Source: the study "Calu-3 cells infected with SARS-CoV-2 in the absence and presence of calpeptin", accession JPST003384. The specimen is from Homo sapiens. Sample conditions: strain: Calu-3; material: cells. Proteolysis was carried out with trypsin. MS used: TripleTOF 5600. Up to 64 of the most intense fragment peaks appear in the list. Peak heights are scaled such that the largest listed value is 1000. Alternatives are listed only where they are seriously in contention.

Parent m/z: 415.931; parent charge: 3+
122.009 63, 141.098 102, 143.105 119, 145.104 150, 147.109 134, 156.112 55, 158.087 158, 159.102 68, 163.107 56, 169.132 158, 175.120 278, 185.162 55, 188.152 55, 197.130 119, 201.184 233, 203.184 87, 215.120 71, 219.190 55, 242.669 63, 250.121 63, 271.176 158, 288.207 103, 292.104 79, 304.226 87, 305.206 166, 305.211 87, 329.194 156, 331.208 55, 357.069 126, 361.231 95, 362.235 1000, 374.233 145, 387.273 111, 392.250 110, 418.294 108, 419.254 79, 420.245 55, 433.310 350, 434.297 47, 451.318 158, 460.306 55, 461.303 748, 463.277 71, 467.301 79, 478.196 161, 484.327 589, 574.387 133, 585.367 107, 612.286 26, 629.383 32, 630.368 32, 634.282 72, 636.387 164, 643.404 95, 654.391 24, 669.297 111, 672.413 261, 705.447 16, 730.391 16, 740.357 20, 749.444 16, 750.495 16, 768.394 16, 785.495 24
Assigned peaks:
175.120,y1
197.130,int(PV)
242.669,y4 2+
271.176,y2-NH3
288.207,y2
362.235,b1
387.273,y3
433.310,a2
461.303,b2
467.301,y4-NH3
484.327,y4
574.387,b3
585.367,y5
643.404,b4-H2O
654.391,y6-H2O
672.413,y6
785.495,y7
Potential peptides:
* [+304.2054]-GVISTPVIR, almost certain
PTMs: an iTRAQ 8-plex tag on the N-terminus; Monoisotopic mass: 1244.7759 Da; Share of listed intensity explained: 51%; Cleavages seen: 8 of 8; Protein match: Constitutive coactivator of PPAR-gamma-like protein 1 (FAM120A, Q9NZB2); Neutral mass: 1244.771 Da